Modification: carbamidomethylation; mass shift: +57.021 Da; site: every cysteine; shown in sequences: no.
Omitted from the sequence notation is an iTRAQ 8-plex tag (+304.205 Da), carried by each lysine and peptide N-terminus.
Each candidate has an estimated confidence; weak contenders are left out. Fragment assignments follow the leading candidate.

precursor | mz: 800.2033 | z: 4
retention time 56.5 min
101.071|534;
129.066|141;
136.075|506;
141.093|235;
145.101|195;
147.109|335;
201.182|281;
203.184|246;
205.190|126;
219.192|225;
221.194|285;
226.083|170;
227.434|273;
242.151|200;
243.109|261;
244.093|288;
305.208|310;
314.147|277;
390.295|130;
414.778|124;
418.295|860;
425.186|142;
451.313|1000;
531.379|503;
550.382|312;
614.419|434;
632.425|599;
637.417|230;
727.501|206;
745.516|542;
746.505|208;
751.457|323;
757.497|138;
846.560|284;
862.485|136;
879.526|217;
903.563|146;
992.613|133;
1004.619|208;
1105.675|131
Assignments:
101.071 → immonium Q
136.075 → immonium Y
242.151 → int(QI)
243.109 → int(QN)
244.093 → int(QD)
305.208 → intact tag
314.147 → int(QNA)
390.295 → a1
418.295 → b1
451.313 → y1
531.379 → b2
550.382 → y2
614.419 → b3-H2O
632.425 → b3
637.417 → y3
727.501 → b4-H2O
745.516 → b4
751.457 → y4
846.560 → b5
862.485 → y5-NH3
879.526 → y5
992.613 → y6
1004.619 → b7
1105.675 → y7
Top candidate: IITITGTQDQIQNAQYLLQNSVK
Assignment confidence: 0.65
Lower-ranked matches: LITITGTQDQIQNAQYLLQNSVK (0.35)
I/L variants: identical fragment masses.
Precursor neutral mass: 3196.784 Da

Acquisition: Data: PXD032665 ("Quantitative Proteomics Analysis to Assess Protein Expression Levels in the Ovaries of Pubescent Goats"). The origin of the sample is Capra hircus. The sample: strain: Anhui white goat; material: ovary; itraq mix: prepubertal and pubertal ovaries. Digest: trypsin. The instrument was Q Exactive HF.